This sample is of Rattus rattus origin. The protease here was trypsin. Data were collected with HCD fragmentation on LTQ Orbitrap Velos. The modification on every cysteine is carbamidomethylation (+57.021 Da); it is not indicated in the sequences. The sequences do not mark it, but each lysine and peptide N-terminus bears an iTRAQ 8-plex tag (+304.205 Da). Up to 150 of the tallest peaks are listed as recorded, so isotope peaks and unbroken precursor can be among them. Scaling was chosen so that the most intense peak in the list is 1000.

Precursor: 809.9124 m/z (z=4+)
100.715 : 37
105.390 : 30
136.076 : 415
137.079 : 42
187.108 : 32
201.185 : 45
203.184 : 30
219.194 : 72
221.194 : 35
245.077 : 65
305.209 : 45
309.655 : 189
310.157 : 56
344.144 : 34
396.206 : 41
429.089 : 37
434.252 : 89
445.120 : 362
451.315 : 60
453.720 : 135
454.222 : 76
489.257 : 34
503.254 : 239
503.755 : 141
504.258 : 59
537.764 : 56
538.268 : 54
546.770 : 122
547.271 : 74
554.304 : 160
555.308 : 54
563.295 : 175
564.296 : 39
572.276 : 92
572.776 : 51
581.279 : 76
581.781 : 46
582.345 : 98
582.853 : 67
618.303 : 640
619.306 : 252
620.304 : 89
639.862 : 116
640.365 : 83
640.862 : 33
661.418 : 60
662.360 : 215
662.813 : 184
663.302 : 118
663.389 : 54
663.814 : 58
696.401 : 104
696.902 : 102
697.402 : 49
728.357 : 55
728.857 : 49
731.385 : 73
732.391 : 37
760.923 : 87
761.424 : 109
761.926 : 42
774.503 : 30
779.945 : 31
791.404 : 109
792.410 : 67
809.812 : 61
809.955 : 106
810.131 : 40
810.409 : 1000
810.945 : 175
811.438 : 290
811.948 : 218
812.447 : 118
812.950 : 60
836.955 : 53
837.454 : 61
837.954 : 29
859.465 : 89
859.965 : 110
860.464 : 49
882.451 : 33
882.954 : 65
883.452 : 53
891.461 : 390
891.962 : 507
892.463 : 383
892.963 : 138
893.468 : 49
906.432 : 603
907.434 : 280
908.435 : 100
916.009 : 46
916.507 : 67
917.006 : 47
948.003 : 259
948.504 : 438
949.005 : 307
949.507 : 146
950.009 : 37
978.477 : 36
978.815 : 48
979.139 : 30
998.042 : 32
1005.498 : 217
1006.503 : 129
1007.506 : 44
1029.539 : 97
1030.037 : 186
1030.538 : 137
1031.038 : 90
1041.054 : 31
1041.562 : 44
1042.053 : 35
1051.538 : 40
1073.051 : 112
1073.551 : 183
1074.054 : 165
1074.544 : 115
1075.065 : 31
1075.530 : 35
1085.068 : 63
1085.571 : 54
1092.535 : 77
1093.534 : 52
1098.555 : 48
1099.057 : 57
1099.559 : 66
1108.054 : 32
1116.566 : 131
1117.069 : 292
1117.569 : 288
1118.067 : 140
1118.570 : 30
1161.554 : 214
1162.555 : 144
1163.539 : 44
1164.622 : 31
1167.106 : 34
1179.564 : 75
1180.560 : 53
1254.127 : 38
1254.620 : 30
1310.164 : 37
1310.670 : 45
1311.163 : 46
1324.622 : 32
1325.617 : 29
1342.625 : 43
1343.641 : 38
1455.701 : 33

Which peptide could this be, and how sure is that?
EEVEDVSSYLCTELDKIPM(+15.99)AQR
Chance of being right: 99%

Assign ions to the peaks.
y5+ 618.303
y5++ 309.655
y6+ +I 731.385
y7++ +K 582.345
y8++ +D 639.862
y9++ +L 696.401
y10++ +E 760.923
y12++ +CT 891.461
y13++ +L 948.003
y14++ +Y 1029.539
y15++ +S 1073.051
y16++ +S 1116.566
b1+ +E 434.252
b2+ +E 563.295
b3+ +V 662.360
b4+ +E 791.404
b5+ +D 906.432
b6+ +V 1005.498
b7+ +S 1092.535
b8+ +S 1179.564
b9+ +Y 1342.625
b10+ +L 1455.701
b17++ 1310.164
y5-CH4SO+ 554.304
y12-CH4SO++ 859.465
y12-H2O++ 882.451
y12-NH3++ 882.954
y13-CH4SO++ 916.009
y15-CH4SO++ 1041.054
y16-NH3++ 1108.054
b8-H2O+ 1161.554
b9-H2O+ 1324.622
internal VS 187.108
internal ED 245.077
internal VED 344.144
internal LDK 661.418
internal LDKI 774.503
Y immonium 136.076
cleaved tag 305.209
Y immonium M+1 137.079
y5++ M+1 310.157
y5-CH4SO+ M+1 555.308
b2+ M+1 564.296
y7++ M+1 582.853
y5+ M+1 619.306
y5+ M+2 620.304
y8++ M+1 640.365
y8++ M+2 640.862
y9++ M+1 696.902
y9++ M+2 697.402
y6+ M+1 732.391
y10++ M+1 761.424
y10++ M+2 761.926
b4+ M+1 792.410
y12-CH4SO++ M+1 859.965
y12-CH4SO++ M+2 860.464
y12-NH3++ M+1 883.452
y12++ M+1 891.962
y12++ M+2 892.463
y12++ M+3 892.963
b5+ M+1 907.434
b5+ M+2 908.435
y13-CH4SO++ M+1 916.507
y13-CH4SO++ M+2 917.006
y13++ M+1 948.504
y13++ M+2 949.005
y13++ M+3 949.507
b6+ M+1 1006.503
b6+ M+2 1007.506
y14++ M+1 1030.037
y14++ M+2 1030.538
y14++ M+3 1031.038
y15-CH4SO++ M+1 1041.562
y15-CH4SO++ M+2 1042.053
y15++ M+1 1073.551
y15++ M+2 1074.054
y15++ M+3 1074.544
b7+ M+1 1093.534
y16++ M+1 1117.069
y16++ M+2 1117.569
y16++ M+3 1118.067
b8-H2O+ M+1 1162.555
b8+ M+1 1180.560
b17++ M+1 1310.670
b17++ M+2 1311.163
b9-H2O+ M+1 1325.617
b9+ M+1 1343.641

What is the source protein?
C-Jun-amino-terminal kinase-interacting protein 3 (Mapk8ip3, A6HCY7, Rattus norvegicus), residues 500 to 521.